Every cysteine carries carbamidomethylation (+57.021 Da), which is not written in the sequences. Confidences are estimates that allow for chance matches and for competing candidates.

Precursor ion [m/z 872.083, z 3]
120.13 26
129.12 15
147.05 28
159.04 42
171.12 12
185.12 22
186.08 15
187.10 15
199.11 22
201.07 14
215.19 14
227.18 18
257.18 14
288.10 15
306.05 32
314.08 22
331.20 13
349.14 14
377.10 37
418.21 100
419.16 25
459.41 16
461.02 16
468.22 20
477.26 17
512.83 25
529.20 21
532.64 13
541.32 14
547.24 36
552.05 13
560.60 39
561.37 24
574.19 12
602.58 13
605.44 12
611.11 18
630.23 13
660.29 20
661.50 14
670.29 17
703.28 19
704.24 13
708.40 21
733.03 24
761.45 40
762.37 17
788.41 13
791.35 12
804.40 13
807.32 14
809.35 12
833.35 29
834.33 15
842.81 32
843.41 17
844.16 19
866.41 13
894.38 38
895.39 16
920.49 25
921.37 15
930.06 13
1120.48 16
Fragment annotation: 120.13 = immonium F | 147.05 = y1 | 159.04 = b2 | 288.10 = b3-H2O | 306.05 = b3 | 349.14 = a4 | 377.10 = b4 | 418.21 = y4 | 419.16 = y4 13C | 529.20 = y5-H2O | 547.24 = y5 | 560.60 = y10 2+ | 605.44 = b13 2+ | 660.29 = y6 | 703.28 = y13 2+ | 708.40 = b7 | 807.32 = y7 | 894.38 = y8 | 895.39 = y8 13C | 1120.48 = y10
Sequences that fit:
* GTM(ox)APSFSSAAGQLATPESFIEPSSK (confidence 99%)
PTMs: oxidation on M3
Calculated monoisotopic mass: 2613.2268 Da
Share of listed intensity explained: 43%
Backbone bonds with an ion: 12 of 25
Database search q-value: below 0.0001
Protein: mRNA-decapping enzyme 1A (Dcp1a, Q91YD3)
Taxon: Mus musculus

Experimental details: The material is from Mus musculus. Proteolysis: trypsin. MS instrument: Orbitrap Fusion Lumos | fragmentation: HCD. Low-resolution MS/MS; allow 0.5 m/z on fragment masses.